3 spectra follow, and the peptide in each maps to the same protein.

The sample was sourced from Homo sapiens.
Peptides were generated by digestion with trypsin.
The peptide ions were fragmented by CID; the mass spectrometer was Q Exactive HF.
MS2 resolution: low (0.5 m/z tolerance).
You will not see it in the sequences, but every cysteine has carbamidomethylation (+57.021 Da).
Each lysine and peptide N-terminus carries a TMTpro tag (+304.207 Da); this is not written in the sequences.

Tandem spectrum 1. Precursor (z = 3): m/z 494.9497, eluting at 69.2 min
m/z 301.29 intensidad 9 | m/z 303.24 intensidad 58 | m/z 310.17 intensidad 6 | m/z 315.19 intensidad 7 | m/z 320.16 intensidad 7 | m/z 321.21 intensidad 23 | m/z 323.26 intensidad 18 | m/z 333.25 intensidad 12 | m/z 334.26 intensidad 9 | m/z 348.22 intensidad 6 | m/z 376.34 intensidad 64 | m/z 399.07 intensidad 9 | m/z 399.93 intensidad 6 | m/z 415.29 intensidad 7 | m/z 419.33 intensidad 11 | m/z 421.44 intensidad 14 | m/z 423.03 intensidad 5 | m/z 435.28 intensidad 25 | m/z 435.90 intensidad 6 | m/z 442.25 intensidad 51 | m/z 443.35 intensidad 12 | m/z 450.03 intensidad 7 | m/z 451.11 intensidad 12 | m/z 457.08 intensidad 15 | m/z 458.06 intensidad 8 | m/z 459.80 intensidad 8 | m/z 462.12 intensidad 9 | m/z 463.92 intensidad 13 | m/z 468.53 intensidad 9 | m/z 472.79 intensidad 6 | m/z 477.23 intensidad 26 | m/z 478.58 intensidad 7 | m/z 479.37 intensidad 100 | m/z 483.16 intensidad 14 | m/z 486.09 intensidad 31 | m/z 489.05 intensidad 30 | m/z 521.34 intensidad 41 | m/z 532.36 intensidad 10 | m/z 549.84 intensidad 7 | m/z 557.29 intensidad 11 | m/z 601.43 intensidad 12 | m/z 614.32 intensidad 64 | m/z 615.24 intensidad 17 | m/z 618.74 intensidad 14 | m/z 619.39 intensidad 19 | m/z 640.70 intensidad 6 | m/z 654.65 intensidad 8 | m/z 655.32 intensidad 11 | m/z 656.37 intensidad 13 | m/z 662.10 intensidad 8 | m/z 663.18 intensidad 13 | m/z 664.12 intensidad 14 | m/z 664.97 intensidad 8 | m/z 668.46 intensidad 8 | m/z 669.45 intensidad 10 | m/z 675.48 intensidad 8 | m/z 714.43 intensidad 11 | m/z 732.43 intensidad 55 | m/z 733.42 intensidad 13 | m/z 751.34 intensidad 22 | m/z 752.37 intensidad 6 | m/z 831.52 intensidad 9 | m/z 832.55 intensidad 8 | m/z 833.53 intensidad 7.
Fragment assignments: 442.25 -> y4, 557.29 -> y5 +D, 614.32 -> y6 +G, 751.34 -> y7 +H, 376.34 -> y7^2, 419.33 -> b1 +N, 532.36 -> b2 +I, 619.39 -> b3 +S, 732.43 -> b4 +L, 435.28 -> b5^2 +H, 463.92 -> b6^2 +G, 521.34 -> b7^2 +D, 549.84 -> b8^2 +G, 655.32 -> b10^2 +PL, 714.43 -> b4-18, 489.05 -> parent-18^3, 443.35 -> y4 13C, 615.24 -> y6 13C, 733.42 -> b4 13C, 752.37 -> y7 13C
Suggested sequence: NISLHGDGPLR
Estimated confidence: 0.99

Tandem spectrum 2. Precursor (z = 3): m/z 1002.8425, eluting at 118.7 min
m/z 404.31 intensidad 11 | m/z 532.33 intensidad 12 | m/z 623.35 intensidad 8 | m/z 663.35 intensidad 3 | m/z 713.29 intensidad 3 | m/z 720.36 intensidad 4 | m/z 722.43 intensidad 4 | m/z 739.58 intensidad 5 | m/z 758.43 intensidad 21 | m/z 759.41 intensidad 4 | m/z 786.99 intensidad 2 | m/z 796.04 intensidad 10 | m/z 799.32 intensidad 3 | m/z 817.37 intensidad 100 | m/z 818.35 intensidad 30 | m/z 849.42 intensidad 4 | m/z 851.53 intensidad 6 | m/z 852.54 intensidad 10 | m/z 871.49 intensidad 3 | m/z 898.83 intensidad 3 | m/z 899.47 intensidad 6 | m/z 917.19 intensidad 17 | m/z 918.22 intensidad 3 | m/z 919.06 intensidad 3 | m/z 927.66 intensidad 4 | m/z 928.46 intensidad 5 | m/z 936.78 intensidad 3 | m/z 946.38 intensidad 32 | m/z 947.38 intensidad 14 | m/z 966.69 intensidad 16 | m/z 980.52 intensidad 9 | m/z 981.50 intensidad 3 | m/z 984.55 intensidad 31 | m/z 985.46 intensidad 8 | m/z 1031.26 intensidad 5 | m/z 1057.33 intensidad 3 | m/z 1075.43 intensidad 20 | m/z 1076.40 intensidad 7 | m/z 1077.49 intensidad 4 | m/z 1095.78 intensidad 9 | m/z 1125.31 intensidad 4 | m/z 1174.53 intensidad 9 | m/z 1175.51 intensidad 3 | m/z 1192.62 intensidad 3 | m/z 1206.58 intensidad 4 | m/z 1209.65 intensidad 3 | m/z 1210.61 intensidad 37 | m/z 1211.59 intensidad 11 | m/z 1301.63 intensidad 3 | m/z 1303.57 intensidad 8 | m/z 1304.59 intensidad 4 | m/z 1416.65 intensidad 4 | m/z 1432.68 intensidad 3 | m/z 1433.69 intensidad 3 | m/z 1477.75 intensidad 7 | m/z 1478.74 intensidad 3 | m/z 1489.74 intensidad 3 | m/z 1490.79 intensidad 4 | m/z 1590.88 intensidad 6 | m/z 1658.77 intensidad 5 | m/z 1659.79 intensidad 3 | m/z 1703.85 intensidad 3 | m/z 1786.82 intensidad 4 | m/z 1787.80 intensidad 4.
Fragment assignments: 663.35 -> y5, 720.36 -> y6 +G, 817.37 -> y7 +P, 946.38 -> y8 +E, 1075.43 -> y9 +E, 1174.53 -> y10 +V, 1303.57 -> y11 +E, 1416.65 -> y12 +L, 1125.31 -> y20^2, 404.31 -> b1 +V, 532.33 -> b2 +Q, 758.43 -> b4 +PE, 984.55 -> b6 +PE, 1210.61 -> b8 +PE, 1477.75 -> b11 +PGL, 1590.88 -> b12 +L, 796.04 -> b12^2, 1703.85 -> b13 +L, 852.54 -> b13^2, 917.19 -> b14^2 +E, 966.69 -> b15^2 +V, 1031.26 -> b16^2 +E, 1095.78 -> b17^2 +E, 799.32 -> y7-18, 928.46 -> y8-18, 1192.62 -> b8-18, 786.99 -> b12-18^2, 759.41 -> b4 13C, 818.35 -> y7 13C, 947.38 -> y8 13C, 985.46 -> b6 13C, 1076.40 -> y9 13C, 1175.51 -> y10 13C, 1211.59 -> b8 13C, 1304.59 -> y11 13C, 1478.74 -> b11 13C
Suggested sequence: VQPEPEPEPGLLLEVEEPGTEEER
Estimated confidence: 0.99

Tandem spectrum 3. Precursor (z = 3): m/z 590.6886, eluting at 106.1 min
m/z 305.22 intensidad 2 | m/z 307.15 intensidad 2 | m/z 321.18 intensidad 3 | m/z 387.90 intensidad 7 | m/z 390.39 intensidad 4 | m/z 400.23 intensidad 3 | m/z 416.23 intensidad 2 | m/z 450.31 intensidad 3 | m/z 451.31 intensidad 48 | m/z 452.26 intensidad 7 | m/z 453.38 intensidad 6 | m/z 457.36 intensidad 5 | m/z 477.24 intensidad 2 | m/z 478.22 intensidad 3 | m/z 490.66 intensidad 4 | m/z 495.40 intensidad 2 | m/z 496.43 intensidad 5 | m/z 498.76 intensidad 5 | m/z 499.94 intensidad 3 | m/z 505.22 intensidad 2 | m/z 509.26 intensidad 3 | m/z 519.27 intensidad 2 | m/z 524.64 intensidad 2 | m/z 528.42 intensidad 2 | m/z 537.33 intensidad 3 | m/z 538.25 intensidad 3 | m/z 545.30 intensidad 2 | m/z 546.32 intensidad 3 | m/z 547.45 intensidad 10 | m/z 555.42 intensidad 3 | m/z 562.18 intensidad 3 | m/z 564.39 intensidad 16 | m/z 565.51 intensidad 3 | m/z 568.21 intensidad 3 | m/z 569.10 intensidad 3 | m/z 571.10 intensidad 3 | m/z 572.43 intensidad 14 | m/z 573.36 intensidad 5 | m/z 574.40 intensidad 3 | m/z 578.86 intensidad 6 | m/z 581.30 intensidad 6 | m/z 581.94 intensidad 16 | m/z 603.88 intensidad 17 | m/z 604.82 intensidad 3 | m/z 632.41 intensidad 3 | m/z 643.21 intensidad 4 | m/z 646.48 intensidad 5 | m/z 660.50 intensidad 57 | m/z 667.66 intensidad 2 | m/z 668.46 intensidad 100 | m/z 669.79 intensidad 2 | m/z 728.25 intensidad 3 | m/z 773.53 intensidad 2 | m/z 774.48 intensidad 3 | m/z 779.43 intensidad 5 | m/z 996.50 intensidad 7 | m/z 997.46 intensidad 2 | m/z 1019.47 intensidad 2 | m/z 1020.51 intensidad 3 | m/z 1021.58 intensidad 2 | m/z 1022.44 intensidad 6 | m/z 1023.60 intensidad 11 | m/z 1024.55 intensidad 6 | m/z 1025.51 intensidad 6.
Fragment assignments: 451.31 -> y1 +K, 564.39 -> y2 +I, 774.48 -> y4 +PL, 519.27 -> b2 +TI, 632.41 -> b3 +L, 779.43 -> b4 +M[Oxidation], 996.50 -> b6 +CG, 603.88 -> b8^2 +PL, 660.50 -> b9^2 +I, 547.45 -> b7^2 or y2-17, 452.26 -> y1 13C, 565.51 -> y2 13C, 997.46 -> b6 13C
Suggested sequence: TILM[Oxidation]CGPLIK
Estimated confidence: 0.99

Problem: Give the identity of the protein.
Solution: Proline-, glutamic acid- and leucine-rich protein 1 (PELP1, Q8IZL8).

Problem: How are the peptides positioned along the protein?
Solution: NISLHGDGPLR (355-365), TILMCGPLIK (532-541), VQPEPEPEPGLLLEVEEPGTEEER (995-1018).

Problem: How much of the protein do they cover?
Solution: 45/1130 residues (4%).